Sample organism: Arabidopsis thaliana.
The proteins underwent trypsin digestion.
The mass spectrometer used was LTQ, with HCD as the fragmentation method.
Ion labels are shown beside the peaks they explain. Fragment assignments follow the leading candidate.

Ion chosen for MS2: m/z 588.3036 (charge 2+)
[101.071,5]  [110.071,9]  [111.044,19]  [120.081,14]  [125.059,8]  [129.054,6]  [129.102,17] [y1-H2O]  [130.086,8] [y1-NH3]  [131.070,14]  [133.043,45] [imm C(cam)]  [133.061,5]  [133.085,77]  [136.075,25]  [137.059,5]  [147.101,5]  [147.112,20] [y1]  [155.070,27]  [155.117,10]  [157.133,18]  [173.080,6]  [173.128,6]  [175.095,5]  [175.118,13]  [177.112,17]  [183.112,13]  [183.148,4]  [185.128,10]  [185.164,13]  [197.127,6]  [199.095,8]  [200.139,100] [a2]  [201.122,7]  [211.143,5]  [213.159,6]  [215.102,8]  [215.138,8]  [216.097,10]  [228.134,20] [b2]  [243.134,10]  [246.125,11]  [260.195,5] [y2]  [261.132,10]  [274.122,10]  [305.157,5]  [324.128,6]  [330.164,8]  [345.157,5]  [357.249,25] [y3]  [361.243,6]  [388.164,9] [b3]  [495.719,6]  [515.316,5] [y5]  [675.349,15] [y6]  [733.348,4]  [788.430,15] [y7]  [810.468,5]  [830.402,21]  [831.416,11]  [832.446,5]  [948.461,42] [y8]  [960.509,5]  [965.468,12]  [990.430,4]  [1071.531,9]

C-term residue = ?
K (lysine).

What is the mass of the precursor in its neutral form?
1174.593 Da, calculated as (m/z − 1.00728) × 2.

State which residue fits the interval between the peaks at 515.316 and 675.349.
The gap is 160.033, which matches cysteine (C) with carbamidomethylation, residue mass 160.031.

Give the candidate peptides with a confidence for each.
1. NIC(cam)LC(cam)GTPLK (prob. 85%)
2. other (prob. 15%)